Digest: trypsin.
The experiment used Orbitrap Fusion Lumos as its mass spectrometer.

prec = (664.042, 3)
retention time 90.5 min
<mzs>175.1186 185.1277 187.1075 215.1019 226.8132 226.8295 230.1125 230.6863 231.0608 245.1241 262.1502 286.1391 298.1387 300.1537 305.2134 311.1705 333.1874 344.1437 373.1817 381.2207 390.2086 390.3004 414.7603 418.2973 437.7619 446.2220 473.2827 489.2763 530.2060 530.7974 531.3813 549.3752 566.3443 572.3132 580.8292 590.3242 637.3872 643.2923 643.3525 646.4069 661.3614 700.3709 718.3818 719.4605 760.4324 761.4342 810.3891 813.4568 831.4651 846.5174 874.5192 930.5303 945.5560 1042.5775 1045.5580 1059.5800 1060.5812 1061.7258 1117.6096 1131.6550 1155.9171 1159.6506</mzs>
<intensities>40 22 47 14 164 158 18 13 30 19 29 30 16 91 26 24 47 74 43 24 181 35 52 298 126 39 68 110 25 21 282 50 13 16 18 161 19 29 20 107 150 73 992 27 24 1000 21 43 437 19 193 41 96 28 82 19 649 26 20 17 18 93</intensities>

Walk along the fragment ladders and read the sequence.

The 3+ precursor ion, m/z 664.042, has neutral mass 1989.104 Da.

In the y series, reading runs from the C-terminus and begins at water plus a proton (19.018):
y1 175.1186: +156.1008 = R
y2 262.1502: +87.0316 = S
y3 333.1874: +71.0372 = A
y4 390.2086: +57.0212 = G
y5 489.2763: +99.0677 = V
y6 590.3242: +101.0479 = T
y7 661.3614: +71.0372 = A
y8 718.3818: +57.0204 = G
y9 831.4651: +113.0833 = L/I
y10 930.5303: +99.0652 = V
y11 1045.5580: +115.0277 = D
Remaining mass between the last y ion and MH+: 944.55 = residues not identified by this step

b ladder (N-terminus first), start = proton (1.007):
b1 418.2973: +417.2900 = L/I with the terminal +304.21
b2 531.3813: +113.0840 = L/I
b3 646.4069: +115.0256 = maybe D
b4 761.4342: +115.0273 = D
b5 874.5192: +113.0850 = L/I
b6 945.5560: +71.0368 = A
b7 1060.5812: +115.0252 = D
b8 1159.6506: +99.0694 = V

These singly charged ions give only part of the sequence: (tmtpro)-LL<115.0256>DLADVLGATVGASR. Read L as L or I.

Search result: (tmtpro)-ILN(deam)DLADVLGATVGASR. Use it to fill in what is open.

- N(deam): calculated 115.027, observed 115.0256
Whole peptide: calculated 1989.107 Da, measured 1989.104.

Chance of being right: 0.99
Matched peaks: 175.12 [y1]; 185.13 [int(LA)]; 187.11 [int(DV-CO)]; 215.10 [int(DV)]; 230.11 [int(GAT)]; 231.06 [int(N(deam)D)]; 245.12 [y2-NH3]; 262.15 [y2]; 286.14 [int(ADV)]; 300.15 [int(DLA)]; 305.21 [tag ion]; 333.19 [y3]; 344.14 [int(LN(deam)D)]; 373.18 [y4-NH3]; 390.21 [y4]; 390.30 [a1]; 418.30 [b1]; 489.28 [y5]; 531.38 [b2]; 572.31 [y6-H2O]; 590.32 [y6]; 643.35 [y7-H2O]; 646.41 [b3]; 661.36 [y7]; 700.37 [y8-H2O]; 718.38 [y8]; 761.43 [b4]; 813.46 [y9-H2O]; 831.47 [y9]; 846.52 [a5]; 874.52 [b5]; 930.53 [y10]; 945.56 [b6]; 1042.58 [b7-H2O]; 1045.56 [y11]; 1060.58 [b7]; 1131.66 [a8]; 1159.65 [b8]